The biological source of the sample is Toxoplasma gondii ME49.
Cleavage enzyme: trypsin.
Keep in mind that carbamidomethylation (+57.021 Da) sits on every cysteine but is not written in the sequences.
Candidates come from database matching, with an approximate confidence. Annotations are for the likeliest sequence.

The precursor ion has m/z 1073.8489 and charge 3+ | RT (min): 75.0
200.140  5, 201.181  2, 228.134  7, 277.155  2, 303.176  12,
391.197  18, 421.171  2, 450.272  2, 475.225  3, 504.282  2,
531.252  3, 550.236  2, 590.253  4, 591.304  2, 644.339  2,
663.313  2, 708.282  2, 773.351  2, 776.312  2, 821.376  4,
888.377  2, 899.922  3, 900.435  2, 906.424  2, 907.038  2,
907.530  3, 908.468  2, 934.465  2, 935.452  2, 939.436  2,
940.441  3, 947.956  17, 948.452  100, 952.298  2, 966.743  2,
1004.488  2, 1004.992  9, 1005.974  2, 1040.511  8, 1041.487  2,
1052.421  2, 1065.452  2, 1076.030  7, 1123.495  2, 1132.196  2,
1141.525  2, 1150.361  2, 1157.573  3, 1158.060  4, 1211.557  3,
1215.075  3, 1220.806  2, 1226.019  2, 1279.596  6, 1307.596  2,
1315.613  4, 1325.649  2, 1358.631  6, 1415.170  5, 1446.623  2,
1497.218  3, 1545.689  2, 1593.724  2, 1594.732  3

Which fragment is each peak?
| m/z | ion |
|---|---|
| 200.14 | a2 |
| 228.13 | b2 |
| 277.16 | int(LY) |
| 303.18 | y2 |
| 391.20 | b3 |
| 421.17 | int(DYAA) |
| 450.27 | int(PPGVV) |
| 475.23 | y4 |
| 504.28 | b4 |
| 590.25 | y5 |
| 644.34 | b6-H2O |
| 773.35 | y14^2 |
| 899.92 | y17^2 |
| 906.42 | b8 |
| 939.44 | y18-H2O^2 |
| 948.45 | y18^2 |
| 1004.99 | y19^2 |
| 1040.51 | y20^2 |
| 1076.03 | y21^2 |
| 1123.50 | b10-NH3 |
| 1157.57 | y22^2 |
| 1211.56 | b11 |
| 1215.08 | y23^2 |
| 1279.60 | y24^2 |
| 1358.63 | y26^2 |
| 1415.17 | y27^2 |
| 1446.62 | y13 |
| 1545.69 | y14 |

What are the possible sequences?
NLYLSAEDYAALPPGVVSGHFEEAVN[Deamidated]GDQR
Reliability: 0.98
Other possibilities: none close

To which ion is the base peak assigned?
Identity of m/z 948.452: y18^2 - the last 18 residues (PPGVVSGHFEEAVNGDQR), charge 2+.

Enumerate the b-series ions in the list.
b2, b3, b4, b8 and b11.

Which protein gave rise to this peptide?
Acetyl-CoA carboxylase ACC1 (ACC1, S8FE00), residues 2042 to 2071.

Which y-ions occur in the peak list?
y2, y4, y5, y13, y14, y17, y18, y19, y20, y21, y22, y23, y24, y26 and y27.